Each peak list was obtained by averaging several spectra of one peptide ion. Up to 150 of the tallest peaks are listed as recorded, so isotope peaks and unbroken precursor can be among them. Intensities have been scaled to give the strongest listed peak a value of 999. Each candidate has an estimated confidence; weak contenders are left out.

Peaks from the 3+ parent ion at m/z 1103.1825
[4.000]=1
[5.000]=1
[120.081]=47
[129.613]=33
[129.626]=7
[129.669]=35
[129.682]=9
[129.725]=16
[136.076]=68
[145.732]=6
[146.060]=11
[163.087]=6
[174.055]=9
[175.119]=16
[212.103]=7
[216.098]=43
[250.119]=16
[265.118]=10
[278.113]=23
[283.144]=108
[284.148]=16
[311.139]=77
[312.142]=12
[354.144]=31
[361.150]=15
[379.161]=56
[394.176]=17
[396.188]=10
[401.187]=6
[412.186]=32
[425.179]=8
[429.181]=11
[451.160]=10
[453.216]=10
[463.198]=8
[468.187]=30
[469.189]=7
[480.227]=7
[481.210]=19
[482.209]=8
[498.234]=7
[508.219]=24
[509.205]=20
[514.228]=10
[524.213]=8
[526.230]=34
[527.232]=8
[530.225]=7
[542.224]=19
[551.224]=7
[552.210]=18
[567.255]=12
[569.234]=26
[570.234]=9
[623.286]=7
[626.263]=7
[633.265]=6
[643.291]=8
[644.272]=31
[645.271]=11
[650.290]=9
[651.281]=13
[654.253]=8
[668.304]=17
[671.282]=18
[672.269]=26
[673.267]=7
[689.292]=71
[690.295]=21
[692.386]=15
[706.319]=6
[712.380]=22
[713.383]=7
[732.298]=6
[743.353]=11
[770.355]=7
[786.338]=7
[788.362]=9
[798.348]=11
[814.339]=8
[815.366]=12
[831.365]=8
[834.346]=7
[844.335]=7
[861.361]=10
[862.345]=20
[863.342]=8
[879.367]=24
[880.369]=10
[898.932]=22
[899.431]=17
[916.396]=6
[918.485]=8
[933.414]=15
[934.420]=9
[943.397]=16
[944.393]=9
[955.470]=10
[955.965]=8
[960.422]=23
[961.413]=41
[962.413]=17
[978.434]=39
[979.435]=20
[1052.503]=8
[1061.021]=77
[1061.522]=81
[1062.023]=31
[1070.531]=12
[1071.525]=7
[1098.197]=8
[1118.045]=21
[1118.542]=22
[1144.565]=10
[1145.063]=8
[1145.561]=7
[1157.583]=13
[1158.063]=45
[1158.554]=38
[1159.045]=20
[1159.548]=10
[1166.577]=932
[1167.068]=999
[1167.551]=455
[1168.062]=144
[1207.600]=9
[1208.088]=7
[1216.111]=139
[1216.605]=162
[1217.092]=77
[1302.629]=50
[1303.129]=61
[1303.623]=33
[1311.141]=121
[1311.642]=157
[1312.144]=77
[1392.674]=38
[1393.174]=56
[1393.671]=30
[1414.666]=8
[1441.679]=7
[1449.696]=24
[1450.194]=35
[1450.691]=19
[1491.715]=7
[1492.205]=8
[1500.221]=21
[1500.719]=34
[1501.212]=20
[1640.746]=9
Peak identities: [(120.081, "imm F"), (136.076, "imm Y"), (175.119, "y1"), (283.144, "a2"), (284.148, "a2 isotope"), (311.139, "b2"), (312.142, "b2 isotope"), (361.150, "internal YTN-H2O"), (379.161, "internal YTN"), (394.176, "b3-H2O"), (412.186, "b3"), (425.179, "internal YGFG"), (498.234, "a4"), (508.219, "b4-H2O"), (509.205, "b4-NH3"), (526.230, "b4"), (527.232, "b4 isotope"), (542.224, "internal YTNY"), (671.282, "b5-H2O"), (672.269, "b5-NH3"), (673.267, "b5-NH3 isotope"), (689.292, "b5"), (690.295, "b5 isotope"), (712.380, "y6"), (713.383, "y6 isotope"), (898.932, "y15++"), (899.431, "y15++ isotope"), (955.470, "y16++"), (955.965, "y16++ isotope"), (1070.531, "y9"), (1071.525, "y9 isotope"), (1167.551, "y20++"), (1168.062, "y20++ isotope"), (1217.092, "y21++"), (1414.666, "y12"), (1640.746, "y14")]
Ranked matches:
#1 FYTNYWVPN[Deamidated]PN[Deamidated]LRPETNETQEYGFGLR [0.85]
Molecular formula: C152H211N37O47; Calculated mass: 3306.5258 Da; Explained intensity: 26%; Residues the ladder does not order: F1-Y2, P8-N11, P14-E15, T16-E18, T19-E21, Y22-L26

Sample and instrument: The material is from Escherichia coli. Ions fragmented via HCD.